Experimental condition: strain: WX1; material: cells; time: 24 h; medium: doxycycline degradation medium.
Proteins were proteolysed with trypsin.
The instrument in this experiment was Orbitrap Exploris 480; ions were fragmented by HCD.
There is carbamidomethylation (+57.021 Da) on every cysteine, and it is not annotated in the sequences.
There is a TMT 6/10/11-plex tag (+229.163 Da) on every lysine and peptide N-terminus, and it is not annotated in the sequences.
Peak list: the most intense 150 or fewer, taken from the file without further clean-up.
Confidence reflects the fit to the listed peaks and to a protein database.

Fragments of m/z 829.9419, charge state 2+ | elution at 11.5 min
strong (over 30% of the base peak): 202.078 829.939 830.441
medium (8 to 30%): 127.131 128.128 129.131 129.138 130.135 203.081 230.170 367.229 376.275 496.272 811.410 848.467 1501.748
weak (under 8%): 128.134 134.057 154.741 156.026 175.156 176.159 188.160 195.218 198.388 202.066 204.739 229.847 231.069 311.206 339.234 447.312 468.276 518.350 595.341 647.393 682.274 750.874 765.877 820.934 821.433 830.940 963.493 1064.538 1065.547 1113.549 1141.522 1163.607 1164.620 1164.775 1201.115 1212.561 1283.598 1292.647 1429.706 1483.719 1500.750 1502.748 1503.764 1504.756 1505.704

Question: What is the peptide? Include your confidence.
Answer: HEVTDSNEAAK
How sure: secure

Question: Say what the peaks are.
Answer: 829.939 (prec^2), 830.441 (prec^2 13C), 129.131 (tag reporter), 130.135 (tag reporter), 129.138 (tag reporter), 230.170 (tag ion), 496.272 (b2), 367.229 (b1), 848.467 (y6), 127.131 (tag reporter), 811.410 (b5), 376.275 (y1), 128.128 (tag reporter), 1292.647 (y10), 128.134 (tag reporter), 595.341 (b3), 1064.538 (y8), 518.350 (y3), 1163.607 (y9), 339.234 (a1), 963.493 (y7), 821.433 (prec-NH3^2), 447.312 (y2), 830.940 (prec^2 13C2), 1141.522 (b8), 1212.561 (b9), 1164.620 (y9 13C), 820.934 (prec-H2O^2), 1283.598 (b10), 647.393 (y4), 1065.547 (y8 13C), 468.276 (a2)